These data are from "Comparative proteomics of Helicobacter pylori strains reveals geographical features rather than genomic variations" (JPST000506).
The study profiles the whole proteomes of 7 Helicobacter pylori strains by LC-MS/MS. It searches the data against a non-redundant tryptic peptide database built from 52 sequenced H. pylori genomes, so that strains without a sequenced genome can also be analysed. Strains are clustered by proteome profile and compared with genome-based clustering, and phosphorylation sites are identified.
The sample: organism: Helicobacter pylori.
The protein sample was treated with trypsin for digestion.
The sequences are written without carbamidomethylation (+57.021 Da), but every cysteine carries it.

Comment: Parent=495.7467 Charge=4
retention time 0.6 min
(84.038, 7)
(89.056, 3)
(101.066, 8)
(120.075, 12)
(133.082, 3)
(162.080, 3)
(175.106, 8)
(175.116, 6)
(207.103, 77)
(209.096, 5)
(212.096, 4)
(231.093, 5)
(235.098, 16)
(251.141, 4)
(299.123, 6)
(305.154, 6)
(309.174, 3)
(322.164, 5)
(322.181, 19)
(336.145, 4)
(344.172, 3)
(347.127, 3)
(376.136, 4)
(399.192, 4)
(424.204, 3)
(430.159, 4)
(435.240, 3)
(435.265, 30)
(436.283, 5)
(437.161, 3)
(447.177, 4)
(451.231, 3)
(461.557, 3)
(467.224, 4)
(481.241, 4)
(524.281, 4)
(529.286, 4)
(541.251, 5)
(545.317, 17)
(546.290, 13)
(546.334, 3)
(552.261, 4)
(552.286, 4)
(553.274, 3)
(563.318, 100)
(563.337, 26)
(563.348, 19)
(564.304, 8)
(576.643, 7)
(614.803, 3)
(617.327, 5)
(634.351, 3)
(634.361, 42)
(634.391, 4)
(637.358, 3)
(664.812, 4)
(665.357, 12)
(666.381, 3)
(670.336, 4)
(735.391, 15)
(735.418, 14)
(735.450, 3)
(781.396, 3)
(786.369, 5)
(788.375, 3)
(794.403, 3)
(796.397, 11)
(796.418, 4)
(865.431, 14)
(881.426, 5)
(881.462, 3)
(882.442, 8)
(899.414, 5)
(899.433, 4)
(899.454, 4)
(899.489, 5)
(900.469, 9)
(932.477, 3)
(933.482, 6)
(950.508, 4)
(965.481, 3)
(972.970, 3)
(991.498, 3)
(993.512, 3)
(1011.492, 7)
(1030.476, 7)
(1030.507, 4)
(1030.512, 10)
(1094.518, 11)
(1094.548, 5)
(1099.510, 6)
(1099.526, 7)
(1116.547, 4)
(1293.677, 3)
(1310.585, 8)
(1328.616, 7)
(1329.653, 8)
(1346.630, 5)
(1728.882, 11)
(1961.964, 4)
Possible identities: {"SFTEIHALMSQTAQLFR": "50%", "SFTEIHALMSQTAQIFR": "50%"}
I/L variants: identical fragment masses.
Neutral mass: 1978.958 Da
Fragment assignments (top candidate):
y1: 175.12
y2-NH3: 305.15
y5-NH3^2: 309.17
y2: 322.18
y3: 435.27
b4-H2O: 447.18
y4-H2O: 545.32
y4-NH3: 546.29
y4: 563.34
y5-NH3: 617.33
y5: 634.36
b12-H2O^2: 664.81
y6: 735.42
b7: 786.37
b8-H2O: 881.46
b8: 899.45
y8-H2O: 932.48
y8-NH3: 933.48
y8: 950.51
b9: 1030.51
b10-H2O: 1099.53
b12-H2O: 1328.62
b12: 1346.63
y15-NH3: 1728.88